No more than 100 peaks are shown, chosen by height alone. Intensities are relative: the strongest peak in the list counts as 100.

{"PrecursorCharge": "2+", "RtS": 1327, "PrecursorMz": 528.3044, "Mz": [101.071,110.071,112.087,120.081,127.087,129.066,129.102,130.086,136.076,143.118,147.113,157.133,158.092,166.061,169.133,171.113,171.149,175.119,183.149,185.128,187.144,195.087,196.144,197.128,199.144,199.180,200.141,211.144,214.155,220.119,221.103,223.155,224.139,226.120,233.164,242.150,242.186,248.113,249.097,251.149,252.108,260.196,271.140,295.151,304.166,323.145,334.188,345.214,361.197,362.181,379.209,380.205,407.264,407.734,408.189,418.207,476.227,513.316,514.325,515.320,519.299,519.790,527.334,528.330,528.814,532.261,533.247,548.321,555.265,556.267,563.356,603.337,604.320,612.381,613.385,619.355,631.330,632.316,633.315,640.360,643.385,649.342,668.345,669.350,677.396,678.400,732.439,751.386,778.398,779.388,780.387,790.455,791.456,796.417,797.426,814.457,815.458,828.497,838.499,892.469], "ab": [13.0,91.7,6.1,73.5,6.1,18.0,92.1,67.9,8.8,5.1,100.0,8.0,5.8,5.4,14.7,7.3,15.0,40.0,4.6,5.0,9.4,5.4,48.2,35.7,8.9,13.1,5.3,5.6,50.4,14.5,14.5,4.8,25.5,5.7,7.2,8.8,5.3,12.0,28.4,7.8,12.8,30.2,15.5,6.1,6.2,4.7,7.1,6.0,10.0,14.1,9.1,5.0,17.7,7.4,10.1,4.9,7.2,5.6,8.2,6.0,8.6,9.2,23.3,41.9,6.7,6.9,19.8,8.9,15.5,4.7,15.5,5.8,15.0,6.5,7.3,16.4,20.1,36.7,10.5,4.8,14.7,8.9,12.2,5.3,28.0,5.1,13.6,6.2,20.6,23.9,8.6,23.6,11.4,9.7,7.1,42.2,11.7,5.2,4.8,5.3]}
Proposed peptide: QLHNGVFLK, probability 99%
Modified residues: none; Molecular formula: C49H78N14O12; Backbone bonds with an ion: 6 of 8; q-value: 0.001; Precursor neutral mass: 1054.594 Da
Matched peaks: 147.113 [y1], 129.102 [y1-H2O], 110.071 [imm H], 120.081 [imm F], 130.086 [y1-NH3], 214.155 [a2], 814.457 [y7], 632.316 [b6-NH3], 260.196 [y2], 677.396 [y6], 224.139 [b2-H2O], 779.388 [b7-NH3], 778.398 [b7-H2O], 631.330 [b6-H2O], 533.247 [b5-NH3], 407.264 [y3], 271.140 [NGV internal], 563.356 [y5], 362.181 [b3-NH3], 101.071 [a1], 252.108 [HN internal], 815.458 [y7 M+1], 633.315 [b6-NH3 M+1], 361.197 [b3-H2O], 796.417 [b7], 519.790 [p-NH3++], 379.209 [b3], 649.342 [b6], 242.150 [b2], 519.299 [p-H2O++], 780.387 [b7-NH3 M+1], 251.149 [LH internal], 407.734 [y7++], 476.227 [b4-NH3], 797.426 [b7 M+1], 532.261 [b5-H2O], 304.166 [GVF internal], 242.186 [y2-H2O], 892.469 [b8-NH3], 678.400 [y6 M+1], 418.207 [NGVF internal], 223.155 [LH-CO internal]

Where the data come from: The sample analysed here came from Prorocentrum donghaiense. Experimental condition: material: cells (field phytoplankton); setting: coastal sea, dinoflagellate bloom area; extract: tryptic peptides, high-pH reversed-phase fraction. The peptides result from digestion with trypsin. Fragment spectra were generated by HCD and measured on Q Exactive HF.